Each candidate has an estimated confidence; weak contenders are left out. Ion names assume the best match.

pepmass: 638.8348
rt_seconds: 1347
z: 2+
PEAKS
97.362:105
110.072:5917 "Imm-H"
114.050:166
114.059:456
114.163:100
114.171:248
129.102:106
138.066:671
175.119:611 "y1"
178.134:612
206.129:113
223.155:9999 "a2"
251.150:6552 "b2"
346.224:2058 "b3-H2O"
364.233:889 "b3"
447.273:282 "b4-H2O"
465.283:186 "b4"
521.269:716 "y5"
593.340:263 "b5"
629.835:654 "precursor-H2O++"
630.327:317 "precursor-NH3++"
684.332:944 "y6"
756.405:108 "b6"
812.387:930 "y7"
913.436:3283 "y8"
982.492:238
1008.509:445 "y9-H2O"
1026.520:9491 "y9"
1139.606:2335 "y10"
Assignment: HILTQYGTSTR
Assignment confidence: near certain
Other possibilities: none
Mods: none | Chemical formula: C55H89N17O18 | Calculated monoisotopic mass: 1275.6571 Da | Matched intensity: 94% | Backbone bonds with an ion: 7 of 10 | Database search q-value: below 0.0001 | Protein: HTH-type transcriptional regulator BetI (betI, A1B399) | Residues: 63-73 | Species: Paracoccus denitrificans | Order not shown by the fragments: G7-T10

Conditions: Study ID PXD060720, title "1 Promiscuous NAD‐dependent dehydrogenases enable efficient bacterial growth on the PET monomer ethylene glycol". The sample material stems from Paracoccus denitrificans SD1. Proteins were proteolysed with trypsin. Recorded with HCD fragmentation (instrument: Orbitrap Exploris 480).